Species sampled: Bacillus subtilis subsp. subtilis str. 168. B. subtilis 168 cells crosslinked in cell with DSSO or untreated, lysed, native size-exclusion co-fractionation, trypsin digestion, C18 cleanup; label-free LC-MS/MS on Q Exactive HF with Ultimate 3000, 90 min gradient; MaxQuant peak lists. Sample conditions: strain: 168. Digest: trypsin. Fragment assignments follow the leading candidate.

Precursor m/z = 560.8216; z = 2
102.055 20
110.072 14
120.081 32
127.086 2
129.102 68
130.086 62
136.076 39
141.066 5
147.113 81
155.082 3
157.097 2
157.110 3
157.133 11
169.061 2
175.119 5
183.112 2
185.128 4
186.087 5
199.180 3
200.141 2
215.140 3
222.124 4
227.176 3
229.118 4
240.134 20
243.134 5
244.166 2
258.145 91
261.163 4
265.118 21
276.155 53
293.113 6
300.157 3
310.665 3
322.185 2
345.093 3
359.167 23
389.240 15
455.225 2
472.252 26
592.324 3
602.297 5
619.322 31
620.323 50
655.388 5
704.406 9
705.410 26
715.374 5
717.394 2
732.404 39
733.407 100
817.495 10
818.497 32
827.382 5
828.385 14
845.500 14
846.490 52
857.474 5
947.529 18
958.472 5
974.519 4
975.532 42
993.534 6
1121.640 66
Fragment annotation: y1 +K (147.113), y2 +E (276.155), y3 +I (389.240), b3 +RSD (359.167), b4 +I (472.252), b5 +F (619.322), b6 +L (732.404), y1-H2O (129.102), y1-NH3 (130.086), y2-H2O (258.145), b4-NH3 (455.225), b5-NH3 (602.297), b6-NH3 (715.374), a6 (704.406), int LI-CO (199.180), int IE-CO (215.140), int LI (227.176), int DI (229.118), int IE (243.134), imm E (102.055), imm F (120.081)
Rank 1: RSDIFLIEK (0.99)
PTMs: none
Formula: C51H85N13O15
Calculated monoisotopic mass: 1119.6288 Da
Precursor error: -0.1 ppm
Matched intensity: 48%
Bond coverage: 6 of 8
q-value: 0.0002
Source protein: Ribonuclease J2 (rnjB, O31760)